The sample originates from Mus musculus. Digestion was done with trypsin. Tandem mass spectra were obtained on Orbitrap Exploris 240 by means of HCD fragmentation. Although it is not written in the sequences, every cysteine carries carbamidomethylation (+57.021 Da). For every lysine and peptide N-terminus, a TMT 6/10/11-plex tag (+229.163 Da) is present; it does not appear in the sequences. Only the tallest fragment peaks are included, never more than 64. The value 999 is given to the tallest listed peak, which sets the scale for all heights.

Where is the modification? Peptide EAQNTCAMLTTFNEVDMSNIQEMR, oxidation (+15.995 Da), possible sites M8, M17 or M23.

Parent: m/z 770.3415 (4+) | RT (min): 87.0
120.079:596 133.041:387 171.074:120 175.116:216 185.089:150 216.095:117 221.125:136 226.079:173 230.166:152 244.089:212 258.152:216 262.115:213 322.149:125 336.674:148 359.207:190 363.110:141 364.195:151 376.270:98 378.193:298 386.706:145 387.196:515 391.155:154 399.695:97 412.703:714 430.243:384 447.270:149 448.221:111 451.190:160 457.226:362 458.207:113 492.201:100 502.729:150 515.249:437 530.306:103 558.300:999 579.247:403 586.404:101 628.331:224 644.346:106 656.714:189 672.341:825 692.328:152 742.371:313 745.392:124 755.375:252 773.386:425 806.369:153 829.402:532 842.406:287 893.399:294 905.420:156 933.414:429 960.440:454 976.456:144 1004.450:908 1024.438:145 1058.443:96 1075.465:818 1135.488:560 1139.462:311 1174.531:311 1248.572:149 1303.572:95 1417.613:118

The site that agrees with y3 at 451.190, y4 at 579.247 and y7 at 893.399 is M23 and not M17. What is seen for y4 at 579.247, b8 at 1135.488 and y9 at 1139.462 fits M23 and does not fit M8. M23 is the modified position, so the peptide reads EAQNTCAMLTTFNEVDMSNIQEM(ox)R.

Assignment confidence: high
Peak annotations:
y1: 175.116
y2: 322.149
y3: 451.190
y4: 579.247
y5: 692.328
y6: 806.369
y7: 893.399
y8: 1024.438
y9: 1139.462
b1: 359.207
b2: 430.243
b3: 558.300
b4: 672.341
b5: 773.386
b6: 933.414
b7: 1004.450
b8: 1135.488
b9: 1248.572
y2-CH4SO: 258.152
y4-CH4SO: 515.249
y5-CH4SO: 628.331
y6-CH4SO: 742.371
y7-CH4SO: 829.402
y8-CH4SO: 960.440
y9-CH4SO: 1075.465
y10-CH4SO: 1174.531
y11-CH4SO: 1303.572
y12-CH4SO: 1417.613
b5-H2O: 755.375
a3: 530.306
a4: 644.346
a5: 745.392
a6: 905.420
a7: 976.456
int(NT): 216.095
int(NE-H2O): 226.079
int(NE): 244.089
int(FN): 262.115
int(CAM): 363.110
int(FNE): 391.155
int(TFNE): 492.201
immonium F: 120.079
immonium C(cam): 133.041
whole tag: 230.166